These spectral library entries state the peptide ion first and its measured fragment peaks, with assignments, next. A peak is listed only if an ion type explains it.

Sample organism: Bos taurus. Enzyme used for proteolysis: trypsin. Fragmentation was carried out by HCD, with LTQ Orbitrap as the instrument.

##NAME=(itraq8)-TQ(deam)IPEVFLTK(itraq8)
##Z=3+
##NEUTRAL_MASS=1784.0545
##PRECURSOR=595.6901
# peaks
199.107 <9> = int. PE-CO | 201.123 <4> = int. EV-CO | 227.102 <33> = int. PE | 229.117 <4> = int. EV | 326.170 <10> = int. PEV | 406.254 <3> = b1 | 451.315 <62> = y1 | 517.289 <4> = b2-H2O |
535.299 <50> = b2 | 552.363 <75> = y2 | 620.389 <12> = a3 | 648.383 <100> = b3 | 665.446 <24> = y3 | 794.505 <3> = y4-H2O | 812.512 <13> = y4 | 846.485 <8> = a5 |
874.478 <78> = b5 | 911.579 <4> = y5 | 973.545 <46> = b6 | 1120.611 <13> = b7
Confidence in the match: near certain

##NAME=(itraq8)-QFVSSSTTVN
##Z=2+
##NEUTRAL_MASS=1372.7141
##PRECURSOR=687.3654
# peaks
133.061 <44> = y1 | 232.129 <18> = y2 | 305.211 <14> = whole tag | 433.267 <87> = b1 | 552.342 <14> = a2 | 580.336 <100> = b2 | 651.403 <14> = a3 | 679.406 <78> = b3 |
748.423 <21> = b4-H2O | 766.433 <30> = b4 | 835.458 <29> = b5-H2O | 853.469 <23> = b5 | 922.491 <19> = b6-H2O | 940.497 <13> = b6 | 1023.544 <20> = b7-H2O | 1124.578 <27> = b8-H2O
Confidence in the match: near certain

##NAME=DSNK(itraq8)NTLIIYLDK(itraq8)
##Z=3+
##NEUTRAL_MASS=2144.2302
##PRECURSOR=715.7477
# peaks
136.076 <58> = Imm-Y | 305.210 <59> = whole tag | 451.315 <100> = y1 | 473.747 <12> = b6-H2O²⁺ | 566.341 <39> = y2 | 679.424 <32> = y3 | 749.413 <13> = b4 | 781.448 <39> = b11-H2O²⁺ |
842.494 <39> = y4 | 955.567 <12> = y5 | 1077.581 <22> = b7
Confidence in the match: near certain